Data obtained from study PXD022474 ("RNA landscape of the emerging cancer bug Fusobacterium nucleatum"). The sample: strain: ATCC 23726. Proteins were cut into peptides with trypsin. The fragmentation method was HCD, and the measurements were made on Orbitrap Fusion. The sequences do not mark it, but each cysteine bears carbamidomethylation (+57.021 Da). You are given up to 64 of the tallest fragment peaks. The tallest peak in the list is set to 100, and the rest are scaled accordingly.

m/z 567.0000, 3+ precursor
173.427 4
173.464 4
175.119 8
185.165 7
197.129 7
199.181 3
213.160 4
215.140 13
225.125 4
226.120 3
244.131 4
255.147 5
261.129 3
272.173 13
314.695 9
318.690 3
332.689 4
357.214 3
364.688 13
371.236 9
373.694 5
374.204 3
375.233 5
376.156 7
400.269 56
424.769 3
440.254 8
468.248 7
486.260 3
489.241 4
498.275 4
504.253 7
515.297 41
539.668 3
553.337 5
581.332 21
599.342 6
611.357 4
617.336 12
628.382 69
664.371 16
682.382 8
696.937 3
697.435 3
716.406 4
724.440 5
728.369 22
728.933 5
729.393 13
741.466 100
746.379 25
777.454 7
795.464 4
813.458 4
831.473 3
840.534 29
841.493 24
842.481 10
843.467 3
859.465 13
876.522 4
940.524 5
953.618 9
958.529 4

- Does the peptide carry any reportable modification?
  Yes, the peptide is modified: oxidation on M6.

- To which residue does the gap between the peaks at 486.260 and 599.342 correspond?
  They sit 113.082 apart, and that matches leucine or isoleucine (L/I) (residue mass 113.084).

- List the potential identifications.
  ELKDLM(+15.99)IVILDKPR [99%]

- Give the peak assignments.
  175.119 [y1+]; 185.165 [internal IV-CO]; 213.160 [internal IV]; 215.140 [a2+]; 225.125 [b2-H2O+]; 244.131 [internal KD]; 255.147 [y2-NH3+]; 261.129 [internal LM(+15.99)]; 272.173 [y2+]; 314.695 [y5++]; 357.214 [internal LKD]; 364.688 [b6-H2O++]; 371.236 [y6++]; 373.694 [b6++]; 376.156 [internal DLM(+15.99)]; 400.269 [y3+]; 468.248 [b4-H2O+]; 486.260 [b4+]; 489.241 [internal DLM(+15.99)I]; 498.275 [y4-NH3+]; 504.253 [internal KDLM(+15.99)]; 515.297 [y4+]; 581.332 [b5-H2O+]; 599.342 [b5+]; 611.357 [y5-NH3+]; 628.382 [y5+]; 682.382 [b6-CH4SO+]; 696.937 [y12-CH4SO++]; 697.435 [y12-CH4SO++ 13C]; 724.440 [y6-NH3+]; 728.369 [b6-H2O+]; 728.933 [y12++]; 741.466 [y6+]; 746.379 [b6+]; 795.464 [b7-CH4SO+]; 831.473 [a7+]; 840.534 [y7+]; 859.465 [b7+]; 940.524 [b8-H2O+]; 953.618 [y8+]; 958.529 [b8+]

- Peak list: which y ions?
  y1, y2, y3, y4, y5, y6, y7, y8 and y12.